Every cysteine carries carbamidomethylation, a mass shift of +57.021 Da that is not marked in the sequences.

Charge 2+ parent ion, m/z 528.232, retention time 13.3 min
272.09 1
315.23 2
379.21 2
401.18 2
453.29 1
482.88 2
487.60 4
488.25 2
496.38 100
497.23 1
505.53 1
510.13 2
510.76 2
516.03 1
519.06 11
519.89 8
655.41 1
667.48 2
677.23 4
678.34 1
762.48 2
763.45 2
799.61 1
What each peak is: 677.23 b5; 519.06 parent-H2O++; 678.34 b5 13C
What it could be:
#1 RDEFEM[Oxidation]GR, probability 90%
Elemental formula: C42H66N14O16S; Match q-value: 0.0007; Residues the ladder does not order: R1-E5, M6-R8

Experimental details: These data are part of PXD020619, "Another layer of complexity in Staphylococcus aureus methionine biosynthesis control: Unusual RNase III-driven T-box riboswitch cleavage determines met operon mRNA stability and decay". The sample was sourced from Staphylococcus aureus subsp. aureus str. Newman. Recorded for this sample: strain: Newman; material: cells; medium: chemically defined medium without methionine; treatment: methionine addition after methionine deprivation; dose: 10 mM methionine; time: 60 min after methionine addition; method: Orbitrap Elite, label-free. The enzyme used for digestion was trypsin. The spectra were recorded with CID fragmentation. Expect fragment mass errors of up to 0.5 m/z.